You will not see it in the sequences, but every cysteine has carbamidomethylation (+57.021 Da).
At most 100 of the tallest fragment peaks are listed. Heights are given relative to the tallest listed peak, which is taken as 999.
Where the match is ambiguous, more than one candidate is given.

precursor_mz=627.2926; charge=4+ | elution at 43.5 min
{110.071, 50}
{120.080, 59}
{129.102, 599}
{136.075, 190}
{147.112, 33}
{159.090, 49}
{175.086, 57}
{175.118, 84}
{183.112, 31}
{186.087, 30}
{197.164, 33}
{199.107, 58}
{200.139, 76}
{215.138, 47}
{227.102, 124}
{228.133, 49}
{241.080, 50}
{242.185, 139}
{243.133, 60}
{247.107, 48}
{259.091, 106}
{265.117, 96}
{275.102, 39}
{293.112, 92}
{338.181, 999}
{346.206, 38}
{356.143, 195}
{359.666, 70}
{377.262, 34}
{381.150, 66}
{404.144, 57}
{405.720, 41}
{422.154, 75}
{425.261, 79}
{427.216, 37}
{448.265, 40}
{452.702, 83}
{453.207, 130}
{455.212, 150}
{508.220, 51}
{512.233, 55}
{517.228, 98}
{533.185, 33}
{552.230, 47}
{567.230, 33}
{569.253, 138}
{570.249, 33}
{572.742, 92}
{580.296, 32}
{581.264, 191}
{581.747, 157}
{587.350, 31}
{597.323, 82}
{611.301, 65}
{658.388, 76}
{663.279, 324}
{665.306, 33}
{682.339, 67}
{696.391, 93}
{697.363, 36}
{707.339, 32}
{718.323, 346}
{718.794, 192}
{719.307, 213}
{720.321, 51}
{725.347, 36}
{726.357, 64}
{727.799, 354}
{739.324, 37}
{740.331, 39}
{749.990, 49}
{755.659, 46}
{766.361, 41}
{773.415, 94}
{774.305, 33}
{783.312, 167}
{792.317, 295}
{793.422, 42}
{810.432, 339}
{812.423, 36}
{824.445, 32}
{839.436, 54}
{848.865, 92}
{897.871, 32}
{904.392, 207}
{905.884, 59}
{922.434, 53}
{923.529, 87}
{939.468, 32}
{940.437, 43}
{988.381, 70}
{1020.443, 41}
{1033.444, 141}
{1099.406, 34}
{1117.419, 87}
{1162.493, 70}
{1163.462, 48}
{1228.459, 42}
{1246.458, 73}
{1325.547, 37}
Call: IKPEEVNLEEYEEWHQDYR - 99%
Modified residues: none | Elemental formula: C112H160N28O38 | Explained intensity: 67% | Bond coverage: 15 of 18 | Protein: Ubiquitin carboxyl-terminal hydrolase 25 (USP25, Q9UHP3) | Residues: 854-872 | Precursor neutral mass: 2505.141 Da | Order not fixed by the main ion series: I1-K2, P3-E5
Fragment ions:
m/z 338.181: y2+
m/z 727.799: y10++
m/z 718.323: y5+
m/z 810.432: b7+
m/z 663.279: y9++
m/z 792.317: y11++
m/z 356.143: int(PEE)
m/z 718.794: y10-H2O++
m/z 581.264: y4+
m/z 136.075: immonium Y
m/z 783.312: y11-H2O++
m/z 581.747: y8++
m/z 455.212: int(PEEV)
m/z 1033.444: y7+
m/z 242.185: b2+
m/z 569.253: int(PEEVN)
m/z 453.207: y3+
m/z 227.102: int(PE)
m/z 259.091: int(EE)
m/z 517.228: y7++
m/z 265.117: int(EY-CO)
m/z 696.391: b6+
m/z 572.742: y8-H2O++
m/z 848.865: y12++
m/z 293.112: int(EY)
m/z 175.118: y1+
m/z 452.702: y6++
m/z 597.323: b5+
m/z 200.139: int(NL-CO)
m/z 422.154: int(EEY)
m/z 1162.493: y8+
m/z 359.666: y5++
m/z 682.339: int(PEEVNL)
m/z 381.150: int(HQD)
m/z 243.133: int(LE)
m/z 905.884: y13++
m/z 199.107: int(PE-CO)
m/z 404.144: int(EEY-H2O)
m/z 508.220: y7-H2O++
m/z 110.071: immonium H
m/z 241.080: int(EE-H2O)
m/z 159.090: immonium W
m/z 228.133: int(NL)
m/z 215.138: int(LE-CO)
m/z 755.659: y17+++
m/z 405.720: b7++
m/z 275.102: int(EY-H2O)
m/z 1325.547: y9+
m/z 567.230: int(WHQD)
m/z 580.296: b5-NH3+

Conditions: The material is from Homo sapiens. The method of fragmentation was HCD.